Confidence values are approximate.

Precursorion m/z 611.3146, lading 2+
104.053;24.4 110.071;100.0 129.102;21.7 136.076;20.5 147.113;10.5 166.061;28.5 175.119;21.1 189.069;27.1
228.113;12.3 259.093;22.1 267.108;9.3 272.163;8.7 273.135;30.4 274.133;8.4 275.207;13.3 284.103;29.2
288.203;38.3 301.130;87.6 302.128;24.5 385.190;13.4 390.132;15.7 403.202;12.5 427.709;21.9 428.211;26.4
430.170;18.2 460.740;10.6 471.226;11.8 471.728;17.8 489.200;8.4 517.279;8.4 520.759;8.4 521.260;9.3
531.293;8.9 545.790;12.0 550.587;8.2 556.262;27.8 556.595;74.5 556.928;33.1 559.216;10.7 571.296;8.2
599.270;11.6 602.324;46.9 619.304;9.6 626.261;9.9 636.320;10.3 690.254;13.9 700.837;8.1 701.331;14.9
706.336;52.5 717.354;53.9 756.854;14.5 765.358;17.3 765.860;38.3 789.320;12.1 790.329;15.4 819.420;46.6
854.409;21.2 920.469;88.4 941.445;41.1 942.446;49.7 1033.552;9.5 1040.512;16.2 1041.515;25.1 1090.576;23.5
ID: MGITLSNDDKK
How sure: 99%
Monoisotopic mass: 1220.6071 Da | Mass error: +6.2 ppm | Share of listed intensity explained: 28% | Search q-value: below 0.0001 | From protein: FAD-dependent pyridine nucleotide-disulfide oxidoreductase (Celly_2031, F0RDU2) | Protein positions: 260-270 | Protein's organism: Cellulophaga lytica | Precursor neutral mass: 1220.615 Da
Explained peaks: y1 +K at 147.113; y2 +K at 275.207; y5 +NDD at 619.304; y6 +S at 706.336; y7 +L at 819.420; y8 +T at 920.469; y8²⁺ at 460.740; y9 +I at 1033.552; y9²⁺ at 517.279; y10 +G at 1090.576; y10²⁺ at 545.790; b2 +MG at 189.069; b4 +IT at 403.202; b7 +LSN at 717.354; y1-H2O at 129.102; b4-H2O at 385.190; immonium M at 104.053
Probably mixed in: YHEEMVVSHDANEIR [z=3] - y1 at 175.119; y2 at 288.203; b2 at 301.130; b3 at 430.170; b4 at 559.216; y5 at 602.324; b5 at 690.254; b6 at 789.320; y7 at 854.409; y8 at 941.445; y9 at 1040.512

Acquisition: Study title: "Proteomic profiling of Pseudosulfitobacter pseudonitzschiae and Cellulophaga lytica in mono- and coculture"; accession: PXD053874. Species listed for the study: Cellulophaga lytica and Pseudosulfitobacter pseudonitzschiae. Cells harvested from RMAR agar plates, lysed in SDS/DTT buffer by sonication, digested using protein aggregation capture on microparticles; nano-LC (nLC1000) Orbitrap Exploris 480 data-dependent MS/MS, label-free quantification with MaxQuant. Sample conditions: material: cells from agar colonies; medium: RMAR agar (1.2% agar). Peptides were produced with trypsin as the protease. Spectra were recorded on Orbitrap Exploris 480 using HCD fragmentation.